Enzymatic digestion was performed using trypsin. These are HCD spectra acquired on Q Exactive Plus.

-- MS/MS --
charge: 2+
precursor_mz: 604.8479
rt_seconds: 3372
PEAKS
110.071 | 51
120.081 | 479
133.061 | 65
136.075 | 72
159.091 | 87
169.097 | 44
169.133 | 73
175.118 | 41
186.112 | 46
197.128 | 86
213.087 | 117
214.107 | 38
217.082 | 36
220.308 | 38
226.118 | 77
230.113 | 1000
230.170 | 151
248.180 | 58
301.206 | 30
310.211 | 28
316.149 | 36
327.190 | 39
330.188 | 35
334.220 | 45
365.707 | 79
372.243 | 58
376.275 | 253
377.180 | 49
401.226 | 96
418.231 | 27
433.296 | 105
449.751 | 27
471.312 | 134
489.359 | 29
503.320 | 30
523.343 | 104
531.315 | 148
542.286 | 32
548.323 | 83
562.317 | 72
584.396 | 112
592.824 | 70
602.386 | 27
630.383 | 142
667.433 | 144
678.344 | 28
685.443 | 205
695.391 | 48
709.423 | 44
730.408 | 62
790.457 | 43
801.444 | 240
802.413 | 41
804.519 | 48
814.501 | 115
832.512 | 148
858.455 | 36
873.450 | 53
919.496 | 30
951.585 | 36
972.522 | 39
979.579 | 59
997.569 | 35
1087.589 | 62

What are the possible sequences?
  [+229.1629]-AAVLTFFPN [secure]

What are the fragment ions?
y1: 133.061
y2: 230.113
y3: 377.180
b1: 301.206
b2: 372.243
b3: 471.312
b4: 584.396
b5: 685.443
b6: 832.512
b7: 979.579
y2-NH3: 213.087
b5-H2O: 667.433
b6-H2O: 814.501
a6: 804.519
a7: 951.585
Imm-F: 120.081
cleaved tag: 230.170

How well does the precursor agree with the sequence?
From the calculated m/z, 604.8475, an error of +0.7 ppm follows.

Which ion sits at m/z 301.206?
m/z: 301.206 | Ion: b1 | Description: the first residue (A), charge 1+

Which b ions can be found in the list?
b1, b2, b3, b4, b5, b6 and b7.

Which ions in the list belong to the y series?
y1, y2 and y3.